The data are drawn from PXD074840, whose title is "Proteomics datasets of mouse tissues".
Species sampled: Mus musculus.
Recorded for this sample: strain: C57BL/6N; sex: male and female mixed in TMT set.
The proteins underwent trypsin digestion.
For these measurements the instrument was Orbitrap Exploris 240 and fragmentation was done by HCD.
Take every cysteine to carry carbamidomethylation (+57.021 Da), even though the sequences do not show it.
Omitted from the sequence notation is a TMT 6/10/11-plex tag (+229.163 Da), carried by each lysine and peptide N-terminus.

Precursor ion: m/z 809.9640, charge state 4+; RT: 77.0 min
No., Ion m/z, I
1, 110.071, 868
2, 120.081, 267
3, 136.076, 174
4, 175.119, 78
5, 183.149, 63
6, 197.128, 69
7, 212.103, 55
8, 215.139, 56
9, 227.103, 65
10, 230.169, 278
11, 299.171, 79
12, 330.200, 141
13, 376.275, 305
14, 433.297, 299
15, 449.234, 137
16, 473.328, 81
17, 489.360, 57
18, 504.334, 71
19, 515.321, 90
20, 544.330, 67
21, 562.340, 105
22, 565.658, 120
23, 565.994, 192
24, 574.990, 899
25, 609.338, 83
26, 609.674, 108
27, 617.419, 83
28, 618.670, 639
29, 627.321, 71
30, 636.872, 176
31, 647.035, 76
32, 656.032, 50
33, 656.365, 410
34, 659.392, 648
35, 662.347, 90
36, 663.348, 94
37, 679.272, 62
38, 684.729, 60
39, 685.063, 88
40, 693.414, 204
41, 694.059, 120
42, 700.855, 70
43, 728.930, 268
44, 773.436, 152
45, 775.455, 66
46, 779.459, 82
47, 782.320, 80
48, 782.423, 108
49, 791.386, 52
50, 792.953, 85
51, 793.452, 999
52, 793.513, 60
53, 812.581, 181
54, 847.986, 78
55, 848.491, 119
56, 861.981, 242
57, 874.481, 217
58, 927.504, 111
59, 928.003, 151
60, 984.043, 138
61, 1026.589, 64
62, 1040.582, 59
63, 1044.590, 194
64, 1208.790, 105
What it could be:
#1 LAKEEGWLAEHMLILGITNPEGK, very strong, 99%
Modifications: only the fixed ones; Monoisotopic mass: 3235.8247 Da; Precursor error: +0.7 ppm; Matched intensity: 71%; Protein: Phosphoenolpyruvate carboxykinase, cytosolic [GTP] (Pck1, Q9Z2V4); Location: 254-276; Order not fixed by the main ion series: L1-E5, G6-W7, G16-I17
Matched peaks: 376.275 y1, 433.297 y2, 562.340 y3, 659.392 y4, 330.200 y4^2, 773.436 y5, 874.481 y6, 1044.590 y8, 515.321 b5^2, 636.872 b7^2, 693.414 b8^2, 728.930 b9^2, 793.452 b10^2, 861.981 b11^2, 574.990 b11^3, 927.504 b12^2, 618.670 b12^3, 984.043 b13^2, 656.365 b13^3, 1040.582 b14^2, 694.059 b14^3, 544.330 y3-18, 197.128 internal IT-18, 212.103 internal NP, 215.139 internal IT, 227.103 internal PE, 110.071 imm H, 230.169 whole tag, 928.003 b12^2 iso1